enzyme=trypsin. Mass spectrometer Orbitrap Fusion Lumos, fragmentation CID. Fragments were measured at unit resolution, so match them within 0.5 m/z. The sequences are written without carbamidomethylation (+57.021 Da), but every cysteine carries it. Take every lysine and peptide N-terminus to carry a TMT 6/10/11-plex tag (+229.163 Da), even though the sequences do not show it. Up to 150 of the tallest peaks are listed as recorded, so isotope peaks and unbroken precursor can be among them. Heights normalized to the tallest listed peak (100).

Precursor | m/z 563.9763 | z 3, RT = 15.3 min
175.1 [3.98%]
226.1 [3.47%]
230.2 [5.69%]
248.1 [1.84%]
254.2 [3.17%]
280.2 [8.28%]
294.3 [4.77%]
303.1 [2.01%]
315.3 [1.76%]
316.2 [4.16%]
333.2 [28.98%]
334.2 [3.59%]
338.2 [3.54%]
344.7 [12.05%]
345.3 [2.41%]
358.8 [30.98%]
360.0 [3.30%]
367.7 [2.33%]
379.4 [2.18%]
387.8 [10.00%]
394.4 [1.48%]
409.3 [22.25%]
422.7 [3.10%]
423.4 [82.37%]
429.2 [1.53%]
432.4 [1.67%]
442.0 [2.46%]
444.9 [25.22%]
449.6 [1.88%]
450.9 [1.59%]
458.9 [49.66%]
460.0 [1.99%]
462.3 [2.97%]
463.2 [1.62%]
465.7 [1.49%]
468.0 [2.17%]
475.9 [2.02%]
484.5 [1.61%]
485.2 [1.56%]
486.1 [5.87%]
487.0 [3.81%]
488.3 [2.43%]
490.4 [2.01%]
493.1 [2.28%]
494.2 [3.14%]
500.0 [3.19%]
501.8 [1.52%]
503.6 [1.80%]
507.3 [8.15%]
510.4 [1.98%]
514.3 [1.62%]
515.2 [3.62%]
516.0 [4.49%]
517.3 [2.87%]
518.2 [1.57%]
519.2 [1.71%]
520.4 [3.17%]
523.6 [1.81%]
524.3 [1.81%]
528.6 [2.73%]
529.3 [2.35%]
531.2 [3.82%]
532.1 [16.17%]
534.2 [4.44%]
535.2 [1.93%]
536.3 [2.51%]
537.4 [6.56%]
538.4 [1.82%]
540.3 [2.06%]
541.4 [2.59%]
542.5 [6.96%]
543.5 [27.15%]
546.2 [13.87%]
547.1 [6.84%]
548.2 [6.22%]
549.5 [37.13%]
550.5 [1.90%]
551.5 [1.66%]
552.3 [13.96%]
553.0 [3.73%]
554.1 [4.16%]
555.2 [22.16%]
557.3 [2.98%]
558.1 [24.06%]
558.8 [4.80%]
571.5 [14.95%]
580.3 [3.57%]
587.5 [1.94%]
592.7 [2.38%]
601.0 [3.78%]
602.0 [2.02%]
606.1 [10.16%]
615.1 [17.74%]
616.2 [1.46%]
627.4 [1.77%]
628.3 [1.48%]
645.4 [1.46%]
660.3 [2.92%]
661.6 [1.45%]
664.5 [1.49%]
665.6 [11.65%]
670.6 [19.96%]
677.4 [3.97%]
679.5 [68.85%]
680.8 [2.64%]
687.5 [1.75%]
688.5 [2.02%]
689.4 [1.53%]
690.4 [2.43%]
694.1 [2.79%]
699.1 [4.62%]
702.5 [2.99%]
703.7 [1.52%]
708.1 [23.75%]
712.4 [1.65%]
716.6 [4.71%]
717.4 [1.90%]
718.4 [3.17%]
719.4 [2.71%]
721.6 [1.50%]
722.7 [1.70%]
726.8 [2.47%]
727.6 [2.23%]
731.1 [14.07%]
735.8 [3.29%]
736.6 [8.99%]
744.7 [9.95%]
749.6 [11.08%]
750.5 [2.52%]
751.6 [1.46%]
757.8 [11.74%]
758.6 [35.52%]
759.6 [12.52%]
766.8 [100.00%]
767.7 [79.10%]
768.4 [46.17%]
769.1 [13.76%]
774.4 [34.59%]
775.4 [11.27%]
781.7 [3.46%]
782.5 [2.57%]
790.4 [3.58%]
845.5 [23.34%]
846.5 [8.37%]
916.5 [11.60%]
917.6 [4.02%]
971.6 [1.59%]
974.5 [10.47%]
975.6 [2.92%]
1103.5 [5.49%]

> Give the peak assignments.
423.4 y8^2 or b3^2 | 679.5 b8^2 | 458.9 b4^2 | 758.6 b10^2 | 774.4 y7 | 358.8 b2^2 | 333.2 y3 | 543.5 y10-H2O^2 | 558.1 p-H2O^3 | 708.1 b9^2 | 845.5 b3 or y8 | 615.1 b7^2 | 571.5 b6^2 | 552.3 y10^2 | 916.5 b4 | 775.4 y7 iso1 | 749.6 b10-H2O^2 | 974.5 y9 | 606.1 b7-H2O^2 | 387.8 y7^2 | 507.3 b5^2 | 1103.5 y10 | 316.2 y3-NH3 | 917.6 b4 iso1 | 175.1 y1 | 677.4 y6 | 462.3 y4 | 975.6 y9 iso1 | 688.5 a2

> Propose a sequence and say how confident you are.
KEEAPQSEGTR (confidence 99%)

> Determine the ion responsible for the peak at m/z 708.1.
Assignment for m/z 708.1: b9^2, i.e. the first 9 residues (KEEAPQSEG), charge 2+.

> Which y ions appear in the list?
y1, y3, y4, y6, y7, y9 and y10.